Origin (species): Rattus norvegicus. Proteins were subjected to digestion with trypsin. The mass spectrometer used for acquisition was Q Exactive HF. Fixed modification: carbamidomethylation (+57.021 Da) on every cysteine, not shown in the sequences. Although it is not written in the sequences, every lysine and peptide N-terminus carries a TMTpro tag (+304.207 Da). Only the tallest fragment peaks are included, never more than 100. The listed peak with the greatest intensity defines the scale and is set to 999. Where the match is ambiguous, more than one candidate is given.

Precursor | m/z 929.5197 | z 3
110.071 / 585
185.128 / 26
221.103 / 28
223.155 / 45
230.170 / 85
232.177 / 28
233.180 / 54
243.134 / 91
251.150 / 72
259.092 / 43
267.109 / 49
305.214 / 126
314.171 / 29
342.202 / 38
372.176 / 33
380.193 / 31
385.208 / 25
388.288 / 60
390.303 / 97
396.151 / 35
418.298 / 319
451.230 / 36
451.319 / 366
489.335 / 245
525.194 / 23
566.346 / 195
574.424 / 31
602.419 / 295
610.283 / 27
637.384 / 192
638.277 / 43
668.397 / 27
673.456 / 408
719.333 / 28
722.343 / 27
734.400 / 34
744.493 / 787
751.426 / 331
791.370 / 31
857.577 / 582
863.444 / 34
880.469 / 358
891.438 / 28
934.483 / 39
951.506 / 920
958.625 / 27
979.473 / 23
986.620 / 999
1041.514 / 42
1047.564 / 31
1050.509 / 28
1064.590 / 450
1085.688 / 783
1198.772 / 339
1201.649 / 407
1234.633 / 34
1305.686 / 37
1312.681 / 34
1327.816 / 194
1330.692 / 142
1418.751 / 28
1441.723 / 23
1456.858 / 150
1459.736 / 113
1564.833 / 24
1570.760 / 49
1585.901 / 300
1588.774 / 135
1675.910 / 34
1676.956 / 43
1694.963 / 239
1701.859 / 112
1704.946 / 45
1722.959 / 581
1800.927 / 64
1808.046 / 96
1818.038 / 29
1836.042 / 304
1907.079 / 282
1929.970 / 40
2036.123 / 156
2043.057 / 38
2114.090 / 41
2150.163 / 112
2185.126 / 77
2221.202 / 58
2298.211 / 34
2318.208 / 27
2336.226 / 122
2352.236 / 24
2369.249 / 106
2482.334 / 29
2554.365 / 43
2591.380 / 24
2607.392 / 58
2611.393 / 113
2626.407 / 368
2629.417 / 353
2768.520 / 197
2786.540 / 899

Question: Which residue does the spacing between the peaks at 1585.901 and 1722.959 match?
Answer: Gap of 137.058 observed, consistent with residue mass 137.059 for histidine (H).

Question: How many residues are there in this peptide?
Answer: The peptide is 20 residues long.

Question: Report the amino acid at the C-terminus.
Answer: Lysine, K.

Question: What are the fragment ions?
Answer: [(986.620, "b7"), (951.506, "y6"), (2786.540, "p"), (744.493, "b5"), (1085.688, "b8"), (110.071, "H immonium"), (857.577, "b6"), (1722.959, "b13"), (1064.590, "y7"), (673.456, "b4"), (1201.649, "y8"), (451.319, "y1"), (880.469, "y5"), (1198.772, "b9"), (751.426, "y4"), (418.298, "b1"), (1836.042, "b14"), (1585.901, "b12"), (602.419, "b3"), (1907.079, "b15"), (489.335, "b2"), (1694.963, "a13"), (566.346, "y2"), (1327.816, "b10"), (637.384, "y3"), (2036.123, "b16"), (1456.858, "b11"), (1330.692, "y9"), (1588.774, "y11"), (305.214, "cleaved tag"), (2336.226, "b19"), (1459.736, "y10"), (2150.163, "b17"), (1701.859, "y12"), (2369.249, "y19"), (390.303, "a1"), (1808.046, "a14"), (243.134, "int. LE"), (2185.126, "y17"), (251.150, "int. HL"), (1800.927, "y13"), (2221.202, "b18"), (267.109, "int. EH"), (1570.760, "y11-H2O"), (223.155, "int. HL-CO"), (1704.946, "b13-H2O"), (259.092, "int. EE"), (2114.090, "y16"), (1929.970, "y14"), (934.483, "y6-NH3"), (342.202, "int. LEV"), (2043.057, "y15"), (451.230, "int. EHLA"), (396.151, "int. EEH"), (1312.681, "y9-H2O"), (734.400, "y4-NH3"), (2298.211, "y18"), (863.444, "y5-NH3"), (372.176, "int. LEE"), (380.193, "int. EHL"), (574.424, "a3"), (1047.564, "y7-NH3"), (314.171, "int. ALE"), (1818.038, "b14-H2O"), (2318.208, "b19-H2O"), (958.625, "a7"), (185.128, "int. AI"), (385.208, "int. AALE"), (2352.236, "y19-NH3"), (1441.723, "y10-H2O"), (525.194, "int. EEEH")]

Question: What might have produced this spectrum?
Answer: {"IAIAALEVLEEEHLAENADK": "almost certain"}